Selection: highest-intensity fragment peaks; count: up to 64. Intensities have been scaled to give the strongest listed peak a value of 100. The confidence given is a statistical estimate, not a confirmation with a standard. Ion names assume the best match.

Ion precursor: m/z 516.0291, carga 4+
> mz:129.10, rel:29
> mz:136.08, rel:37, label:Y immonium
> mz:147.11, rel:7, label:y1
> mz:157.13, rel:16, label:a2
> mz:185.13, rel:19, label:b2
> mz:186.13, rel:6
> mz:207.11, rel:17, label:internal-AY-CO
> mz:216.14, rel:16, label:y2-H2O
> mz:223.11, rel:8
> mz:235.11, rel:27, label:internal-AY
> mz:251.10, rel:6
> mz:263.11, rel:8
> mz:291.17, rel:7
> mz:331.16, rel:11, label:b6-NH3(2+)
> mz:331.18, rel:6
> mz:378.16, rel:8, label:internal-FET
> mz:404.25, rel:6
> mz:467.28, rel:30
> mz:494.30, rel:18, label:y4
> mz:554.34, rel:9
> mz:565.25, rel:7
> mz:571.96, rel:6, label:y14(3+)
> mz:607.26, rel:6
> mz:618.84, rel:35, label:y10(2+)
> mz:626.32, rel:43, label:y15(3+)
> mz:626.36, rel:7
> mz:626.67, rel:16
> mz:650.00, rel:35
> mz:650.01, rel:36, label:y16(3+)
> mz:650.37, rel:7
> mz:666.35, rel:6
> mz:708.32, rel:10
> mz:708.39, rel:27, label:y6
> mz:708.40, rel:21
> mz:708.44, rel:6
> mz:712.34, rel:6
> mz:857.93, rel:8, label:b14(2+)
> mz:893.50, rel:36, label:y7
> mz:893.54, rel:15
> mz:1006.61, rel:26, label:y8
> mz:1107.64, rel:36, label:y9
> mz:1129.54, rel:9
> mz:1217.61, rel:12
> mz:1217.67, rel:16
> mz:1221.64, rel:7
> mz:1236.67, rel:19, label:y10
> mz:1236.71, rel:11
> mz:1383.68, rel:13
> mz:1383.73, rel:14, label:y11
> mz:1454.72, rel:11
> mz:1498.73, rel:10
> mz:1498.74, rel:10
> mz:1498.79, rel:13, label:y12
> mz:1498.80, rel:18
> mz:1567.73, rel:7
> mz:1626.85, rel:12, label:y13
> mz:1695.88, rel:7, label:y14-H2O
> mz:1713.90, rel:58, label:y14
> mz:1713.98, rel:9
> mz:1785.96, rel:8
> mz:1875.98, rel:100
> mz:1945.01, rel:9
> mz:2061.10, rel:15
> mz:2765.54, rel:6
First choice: IAYSKDFETLK[+57.0215]VDFLSK
P(correct): 0.60
Alternative assignments: IAYSKDFETLKVD[+57.0215]FLSK - 0.10
Localization is not certain.

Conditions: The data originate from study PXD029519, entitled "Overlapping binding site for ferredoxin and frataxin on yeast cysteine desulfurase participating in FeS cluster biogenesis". The study's record names Escherichia coli and Saccharomyces cerevisiae. Sample conditions: extract: in-gel trypsin digest. Digestion enzyme: trypsin. MS instrument: TripleTOF 5600.